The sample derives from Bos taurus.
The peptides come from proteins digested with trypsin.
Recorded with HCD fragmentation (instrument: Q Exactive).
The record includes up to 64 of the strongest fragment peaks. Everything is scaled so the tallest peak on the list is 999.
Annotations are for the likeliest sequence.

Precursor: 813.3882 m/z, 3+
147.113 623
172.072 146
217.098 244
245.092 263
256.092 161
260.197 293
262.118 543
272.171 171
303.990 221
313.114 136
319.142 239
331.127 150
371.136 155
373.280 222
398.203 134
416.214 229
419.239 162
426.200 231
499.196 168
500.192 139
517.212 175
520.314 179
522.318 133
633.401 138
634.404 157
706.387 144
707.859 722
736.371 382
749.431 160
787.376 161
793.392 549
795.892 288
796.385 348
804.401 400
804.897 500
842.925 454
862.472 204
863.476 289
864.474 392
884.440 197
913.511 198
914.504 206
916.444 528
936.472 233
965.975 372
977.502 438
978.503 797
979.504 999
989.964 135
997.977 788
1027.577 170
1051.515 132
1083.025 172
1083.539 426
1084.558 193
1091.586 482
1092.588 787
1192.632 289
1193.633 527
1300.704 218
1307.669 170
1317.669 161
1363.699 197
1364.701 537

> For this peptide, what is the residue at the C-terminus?
Arginine, written R.

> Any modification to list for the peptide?
Yes, it bears oxidation on M7.

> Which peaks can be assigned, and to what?
y_2 +PR	272.171
y_3 +F	419.239
y_6 +STV	706.387
y_8 +TE	936.472
y_9 +F	1083.539
y_11 +PH	1317.669
y_12²⁺ +P	707.859
y_13²⁺ +G	736.371
y_14²⁺ +N	793.392
y_15²⁺ +V	842.925
y_16²⁺ +M(ox)	916.444
y_17²⁺ +Y	997.977
y_19²⁺ +GL	1083.025
b_4	331.127
y_16-CH4SO²⁺	884.440
y_17-CH4SO²⁺	965.975
b_3-H2O	256.092
b_4-H2O	313.114
b_5-H2O	426.200

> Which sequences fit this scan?
GSEGLYM(ox)VNGPPHFTESTVFPR, probability 99%

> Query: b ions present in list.
b4.

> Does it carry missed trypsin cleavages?
Zero.

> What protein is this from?
Eukaryotic translation initiation factor 2A (EIF2A, A0AAA9SB04), residues 12 to 33.

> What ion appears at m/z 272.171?
The ion y_2 accounts for m/z 272.171: the last 2 residues (PR), charge 1+.